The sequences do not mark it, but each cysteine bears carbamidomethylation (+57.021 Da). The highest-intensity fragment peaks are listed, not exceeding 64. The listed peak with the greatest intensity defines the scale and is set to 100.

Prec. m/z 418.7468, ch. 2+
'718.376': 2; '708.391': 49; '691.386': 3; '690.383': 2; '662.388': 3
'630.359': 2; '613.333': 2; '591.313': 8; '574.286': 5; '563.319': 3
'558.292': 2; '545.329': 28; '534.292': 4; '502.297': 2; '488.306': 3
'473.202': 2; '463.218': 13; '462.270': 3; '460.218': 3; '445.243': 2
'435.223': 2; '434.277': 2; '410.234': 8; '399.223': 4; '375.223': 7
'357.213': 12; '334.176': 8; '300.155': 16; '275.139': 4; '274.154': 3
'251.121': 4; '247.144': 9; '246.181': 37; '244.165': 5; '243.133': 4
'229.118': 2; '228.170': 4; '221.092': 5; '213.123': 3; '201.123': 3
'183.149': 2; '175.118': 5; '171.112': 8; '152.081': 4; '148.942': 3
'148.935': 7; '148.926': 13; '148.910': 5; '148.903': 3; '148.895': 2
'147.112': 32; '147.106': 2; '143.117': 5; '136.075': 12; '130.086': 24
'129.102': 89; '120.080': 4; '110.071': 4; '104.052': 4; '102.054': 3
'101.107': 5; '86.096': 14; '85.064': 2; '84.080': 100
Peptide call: KYGIEVK, probability 99%
Mods: none; Molecular formula: C39H65N9O11; Mass error: -1.6 ppm; Backbone bonds with an ion: 6 of 6; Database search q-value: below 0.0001; Precursor neutral mass: 835.479 Da; Order taken from the database: none
Assigned peaks:
84.08	imm(K-NH3)
86.10	imm(L/I)
101.11	a1
102.05	imm(E)
129.10	y1-H2O
130.09	y1-NH3
136.08	imm(Y)
143.12	int(GI-CO)
147.11	y1
171.11	int(GI)
201.12	int(EV-CO)
221.09	int(YG)
228.17	y2-H2O
229.12	int(EV)
243.13	int(IE)
246.18	y2
274.15	b2-H2O
275.14	b2-NH3
300.16	int(GIE)
334.18	int(YGI)
357.21	y3-H2O
375.22	y3
399.22	int(GIEV)
410.23	p-NH3^2+
434.28	a4
445.24	b4-NH3
462.27	b4
463.22	int(YGIE)
488.31	y4
545.33	y5
563.32	a5
574.29	b5-NH3
591.31	b5
662.39	a6
690.38	b6
708.39	y6

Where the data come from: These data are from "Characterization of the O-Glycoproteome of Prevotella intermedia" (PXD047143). Organism(s): Prevotella intermedia ATCC 25611 = DSM 20706. Sample details: strain: ATCC 25611. Proteins were proteolysed with trypsin. MS used: Orbitrap Fusion Lumos.